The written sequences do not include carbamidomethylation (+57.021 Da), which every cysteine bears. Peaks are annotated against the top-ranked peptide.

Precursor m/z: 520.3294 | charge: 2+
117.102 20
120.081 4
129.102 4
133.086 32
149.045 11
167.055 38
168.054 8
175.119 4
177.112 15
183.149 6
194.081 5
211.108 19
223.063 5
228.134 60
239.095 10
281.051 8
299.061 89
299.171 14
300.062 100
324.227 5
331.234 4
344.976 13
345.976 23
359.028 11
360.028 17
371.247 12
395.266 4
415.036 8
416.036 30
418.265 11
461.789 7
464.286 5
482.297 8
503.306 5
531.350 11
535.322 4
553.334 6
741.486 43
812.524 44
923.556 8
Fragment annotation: y1-H2O 129.102; b2-NH3 211.108; b2 228.134; b3 299.171; int(PIL) 324.227; y3 331.234; y7^2+ 371.247; int(APIL) 395.266; y4 418.265; y9-H2O^2+ 461.789; int(PILSA) 482.297; y5 531.350; y7 741.486; y8 812.524; y9-NH3 923.556
First choice: VQAPILSALK - confident, 99%
Modifications: none | Chemical formula: C48H86N12O13 | Calculated mass: 1038.6437 Da | Error: +0.5 ppm | Backbone bonds with an ion: 5 of 9 | Source protein: Heat shock protein (A0A0F7SR66) | Precursor neutral mass: 1038.644 Da

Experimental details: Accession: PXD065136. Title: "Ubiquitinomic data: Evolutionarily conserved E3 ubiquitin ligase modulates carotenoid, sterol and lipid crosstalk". The sample material stems from Phaffia rhodozyma. Digest: trypsin. Acquisition details: instrument Q Exactive HF-X, fragmentation HCD.